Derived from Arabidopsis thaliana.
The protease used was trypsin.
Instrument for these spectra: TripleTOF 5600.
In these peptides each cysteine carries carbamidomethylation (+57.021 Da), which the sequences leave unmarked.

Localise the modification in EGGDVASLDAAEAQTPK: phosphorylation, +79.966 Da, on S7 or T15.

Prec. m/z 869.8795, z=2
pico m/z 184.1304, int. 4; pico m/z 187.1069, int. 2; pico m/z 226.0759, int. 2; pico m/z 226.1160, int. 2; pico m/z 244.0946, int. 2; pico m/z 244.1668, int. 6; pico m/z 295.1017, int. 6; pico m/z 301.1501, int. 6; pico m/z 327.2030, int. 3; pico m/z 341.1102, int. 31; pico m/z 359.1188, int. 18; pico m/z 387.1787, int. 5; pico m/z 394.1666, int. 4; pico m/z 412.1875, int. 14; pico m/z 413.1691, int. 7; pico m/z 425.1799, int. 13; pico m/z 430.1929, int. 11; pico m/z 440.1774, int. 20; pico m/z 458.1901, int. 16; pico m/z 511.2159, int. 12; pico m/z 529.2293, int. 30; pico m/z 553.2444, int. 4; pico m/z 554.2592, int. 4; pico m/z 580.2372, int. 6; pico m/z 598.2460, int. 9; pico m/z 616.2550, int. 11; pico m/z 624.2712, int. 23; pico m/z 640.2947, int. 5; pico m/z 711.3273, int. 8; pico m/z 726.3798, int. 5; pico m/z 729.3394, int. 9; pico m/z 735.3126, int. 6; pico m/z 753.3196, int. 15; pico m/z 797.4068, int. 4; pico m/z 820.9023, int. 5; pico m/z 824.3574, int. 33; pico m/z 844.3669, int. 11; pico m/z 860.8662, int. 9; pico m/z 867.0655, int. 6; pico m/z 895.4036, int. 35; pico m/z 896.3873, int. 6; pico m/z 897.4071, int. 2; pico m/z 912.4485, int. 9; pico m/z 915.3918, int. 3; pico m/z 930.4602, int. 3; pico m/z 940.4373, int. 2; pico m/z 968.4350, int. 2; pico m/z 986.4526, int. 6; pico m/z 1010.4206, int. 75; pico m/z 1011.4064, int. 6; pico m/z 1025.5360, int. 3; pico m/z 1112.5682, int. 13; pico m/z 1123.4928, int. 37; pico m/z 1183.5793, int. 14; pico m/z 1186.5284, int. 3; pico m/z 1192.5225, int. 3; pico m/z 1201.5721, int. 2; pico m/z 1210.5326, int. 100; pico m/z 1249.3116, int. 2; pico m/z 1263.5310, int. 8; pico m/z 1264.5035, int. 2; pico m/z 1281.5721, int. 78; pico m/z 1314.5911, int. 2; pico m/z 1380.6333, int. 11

y8 at 895.4036, y9 at 1010.4206 and y10 at 1123.4928: consistent with T15, not with S7. The modification is on T15: EGGDVASLDAAEAQT(ph)PK.

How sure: 0.99
Identified fragments: b3 244.0946; y2 244.1668; y3-H3PO4 327.2030; b4-H2O 341.1102; b4 359.1188; y3 425.1799; a5 430.1929; b5-H2O 440.1774; b5 458.1901; b6-H2O 511.2159; b6 529.2293; y4 553.2444; b7-H2O 598.2460; b7 616.2550; y5 624.2712; b8-H2O 711.3273; y7-H3PO4 726.3798; b8 729.3394; y6-H2O 735.3126; y6 753.3196; y8-H3PO4 797.4068; precursor-H3PO4²⁺ 820.9023; y7 824.3574; b9 844.3669; precursor-H2O²⁺ 860.8662; y8 895.4036; b10-H2O 897.4071; y9-H3PO4 912.4485; b10 915.3918; b11-H2O 968.4350; b11 986.4526; y9 1010.4206; y10-H3PO4 1025.5360; y11-H3PO4 1112.5682; y10 1123.4928; y12-H3PO4 1183.5793; b13 1186.5284; y11-H2O 1192.5225; y11 1210.5326; y12 1281.5721; b14 1314.5911; y13 1380.6333